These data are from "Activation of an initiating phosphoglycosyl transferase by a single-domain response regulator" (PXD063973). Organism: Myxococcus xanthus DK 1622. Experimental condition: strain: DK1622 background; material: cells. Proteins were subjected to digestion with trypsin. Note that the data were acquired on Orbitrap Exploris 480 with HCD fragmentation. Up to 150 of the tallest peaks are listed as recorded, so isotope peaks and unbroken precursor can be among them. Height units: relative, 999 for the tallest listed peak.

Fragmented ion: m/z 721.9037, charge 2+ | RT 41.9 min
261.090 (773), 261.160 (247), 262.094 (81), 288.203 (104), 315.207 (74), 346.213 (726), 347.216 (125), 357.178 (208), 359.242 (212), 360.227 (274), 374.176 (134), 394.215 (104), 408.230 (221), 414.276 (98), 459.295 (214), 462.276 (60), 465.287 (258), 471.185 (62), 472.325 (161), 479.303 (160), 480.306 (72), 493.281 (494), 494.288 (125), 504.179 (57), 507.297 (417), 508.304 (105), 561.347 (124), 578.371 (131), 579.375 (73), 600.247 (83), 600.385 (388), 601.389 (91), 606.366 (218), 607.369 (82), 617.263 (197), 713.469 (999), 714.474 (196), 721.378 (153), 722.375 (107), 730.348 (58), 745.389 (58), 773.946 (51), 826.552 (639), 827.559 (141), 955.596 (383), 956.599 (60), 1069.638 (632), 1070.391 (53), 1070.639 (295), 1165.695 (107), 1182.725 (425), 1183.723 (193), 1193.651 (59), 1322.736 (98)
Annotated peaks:
  288.203 y2 +LR
  359.242 y3 +A
  472.325 y4 +I
  600.385 y5 +Q
  713.469 y6 +L
  826.552 y7 +I
  955.596 y8 +E
  1069.638 y9 +N
  1182.725 y10 +L
  261.090 b2 +ME
  374.176 b3 +L
  617.263 b5 +NE
  730.348 b6 +I
  1165.695 y10-NH3
  357.178 int ELN
  262.094 b2 iso1
  601.389 y5 iso1
  714.474 y6 iso1
  827.559 y7 iso1
  956.599 y8 iso1
  1070.639 y9 iso1
  1183.723 y10 iso1
Potential peptides:
1) MELNEILQIALR, almost certain
Mods: none; Elemental formula: C63H111N17O19S; Theoretical neutral mass: 1441.7963 Da; Precursor mass error: -2.4 ppm; Explained intensity: 56%; Protein's organism: Myxococcus xanthus; Stretches of unproven order: M1-E2, L11-R12